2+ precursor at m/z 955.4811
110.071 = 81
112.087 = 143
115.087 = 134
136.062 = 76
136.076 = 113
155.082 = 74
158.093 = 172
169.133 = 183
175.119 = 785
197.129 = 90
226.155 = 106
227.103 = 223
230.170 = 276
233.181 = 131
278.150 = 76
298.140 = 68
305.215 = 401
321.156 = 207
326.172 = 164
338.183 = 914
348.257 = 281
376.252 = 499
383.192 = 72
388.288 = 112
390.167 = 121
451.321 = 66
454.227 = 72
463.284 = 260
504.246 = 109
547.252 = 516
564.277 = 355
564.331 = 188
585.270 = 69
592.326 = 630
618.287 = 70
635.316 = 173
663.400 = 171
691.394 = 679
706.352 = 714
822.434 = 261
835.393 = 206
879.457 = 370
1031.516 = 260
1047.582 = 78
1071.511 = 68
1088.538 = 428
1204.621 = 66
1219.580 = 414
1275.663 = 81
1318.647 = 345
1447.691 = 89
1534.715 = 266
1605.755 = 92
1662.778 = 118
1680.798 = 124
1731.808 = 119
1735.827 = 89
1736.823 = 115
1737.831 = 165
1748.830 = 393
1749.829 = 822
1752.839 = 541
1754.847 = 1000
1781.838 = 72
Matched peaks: imm. R-17 (112.09); imm. Y (136.08); internal GP (155.08); y(1)-17 (158.09); internal PV-28 (169.13); y(1) (175.12); internal PV (197.13); internal PE (227.10); internal APE (298.14); intact tag (305.22); y(2)-17 (321.16); internal PVE (326.17); y(2) (338.18); a(1) (348.26); b(1) (376.25); internal GPVE (383.19); internal PEY (390.17); b(2) (463.28); y(4)-17 (547.25); y(4) (564.28); a(3) (564.33); b(3) (592.33); y(5)-17 (618.29); y(5) (635.32); a(4) (663.40); b(4) (691.39); y(6) (706.35); b(5) (822.43); y(7) (835.39); b(6) (879.46); y(9) (1031.52); y(10)-17 (1071.51); y(10) (1088.54); b(9) (1204.62); y(11) (1219.58); b(10) (1275.66); y(12) (1318.65); y(13) (1447.69); y(14) (1534.72)
Match: (tmtpro)-ASEVMGPVEAAPEYR
Probability: 99%
Elemental formula: C77[13C]7H133N19[15N]2O27S; Monoisotopic mass: 1908.9576 Da; Error: -5.2 ppm; Explained intensity: 69%; Cleavages seen: 12 of 14; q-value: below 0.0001; Neutral mass: 1908.948 Da

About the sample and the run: The sample is from Homo sapiens. LNCaP nuclear lysates treated with RNA ligands; SPROX, TPP or triple helix pulldown; iFASP digestion, TMT 16-plex labelling, offline C18 cleanup; LC-MS/MS on Orbitrap Exploris 480. The sample: strain: LNCaP; material: nuclear lysate. Protein digestion was performed with trypsin. Peptides were fragmented with HCD and the spectra were recorded on Orbitrap Exploris 480.